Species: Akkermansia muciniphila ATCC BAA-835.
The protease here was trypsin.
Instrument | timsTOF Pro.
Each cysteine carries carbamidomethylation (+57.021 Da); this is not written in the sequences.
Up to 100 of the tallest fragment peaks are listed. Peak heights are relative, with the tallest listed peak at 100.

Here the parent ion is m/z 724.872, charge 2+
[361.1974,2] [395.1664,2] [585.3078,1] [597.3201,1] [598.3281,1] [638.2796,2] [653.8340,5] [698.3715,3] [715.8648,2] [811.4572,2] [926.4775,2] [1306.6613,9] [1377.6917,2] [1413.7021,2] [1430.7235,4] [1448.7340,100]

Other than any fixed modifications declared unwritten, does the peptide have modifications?
No, none to report.

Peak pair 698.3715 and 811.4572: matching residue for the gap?
The gap amounts to 113.0857; the matching residue is leucine or isoleucine (L/I) at residue mass 113.0841.

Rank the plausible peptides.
{"AAHDKDLTHVWR": "99%"}

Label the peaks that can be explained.
- 361.20: y2 +WR
- 597.32: y4 +HV
- 698.37: y5 +T
- 811.46: y6 +L
- 926.48: y7 +D
- 585.31: y9 2+ +DK
- 1306.66: y10 +H
- 653.83: y10 2+
- 1377.69: y11 +A
- 395.17: b4
- 638.28: b6 +KD
- 715.86: precursor-H2O 2+
- 1448.73: precursor

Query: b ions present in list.
b4 and b6.

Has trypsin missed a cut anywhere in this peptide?
The enzyme failed to cut after K5, giving a count of 1.